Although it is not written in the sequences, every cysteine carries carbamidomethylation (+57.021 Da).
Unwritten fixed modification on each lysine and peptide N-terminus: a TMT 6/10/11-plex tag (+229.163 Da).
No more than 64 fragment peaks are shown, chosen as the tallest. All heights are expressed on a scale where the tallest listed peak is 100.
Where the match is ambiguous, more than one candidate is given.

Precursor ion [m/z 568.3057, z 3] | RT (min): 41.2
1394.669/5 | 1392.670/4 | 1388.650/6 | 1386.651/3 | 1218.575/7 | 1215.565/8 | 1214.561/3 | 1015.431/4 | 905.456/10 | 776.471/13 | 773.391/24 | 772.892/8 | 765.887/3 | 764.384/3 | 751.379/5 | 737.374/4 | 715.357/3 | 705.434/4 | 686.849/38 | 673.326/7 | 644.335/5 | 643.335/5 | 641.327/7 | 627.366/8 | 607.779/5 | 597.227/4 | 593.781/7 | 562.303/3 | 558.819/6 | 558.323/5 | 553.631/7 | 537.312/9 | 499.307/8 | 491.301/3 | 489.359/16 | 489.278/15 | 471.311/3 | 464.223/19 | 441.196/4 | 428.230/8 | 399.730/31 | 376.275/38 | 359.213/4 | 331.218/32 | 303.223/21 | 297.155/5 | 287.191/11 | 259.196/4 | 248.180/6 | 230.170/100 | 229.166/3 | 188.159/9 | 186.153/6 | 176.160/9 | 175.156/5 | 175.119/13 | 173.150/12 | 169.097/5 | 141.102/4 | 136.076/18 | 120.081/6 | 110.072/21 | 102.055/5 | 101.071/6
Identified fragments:
m/z 376.275: y1+ +K
m/z 489.359: y2+ +L
m/z 705.434: y4+ +SE
m/z 776.471: y5+ +A
m/z 686.849: y10++
m/z 331.218: b1+ +T
m/z 499.307: b3+ +PA
m/z 627.366: b4+ +Q
m/z 303.223: a1+
m/z 471.311: a3+
m/z 562.303: precursor-H2O+++
m/z 297.155: int PAQ
m/z 597.227: int PAQYD(na)
m/z 101.071: imm Q
m/z 102.055: imm E
m/z 136.076: imm Y
m/z 230.170: intact tag
Candidate: TPAQYDASELK and a sodium ion in place of a proton (+21.982 Da), position not fixed by the fragments, probable
Precursor neutral mass: 1701.895 Da

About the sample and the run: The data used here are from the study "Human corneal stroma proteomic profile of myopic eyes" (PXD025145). The material is from Homo sapiens. Recorded for this sample: run type: fraction series; material: corneal stroma tissue (surgical lenticule); clinical group: myopia; tmt channels: low myopia (3 pools) and high myopia (3 pools); fraction: fraction 5. Digested with trypsin. Instrument: Q Exactive, HCD.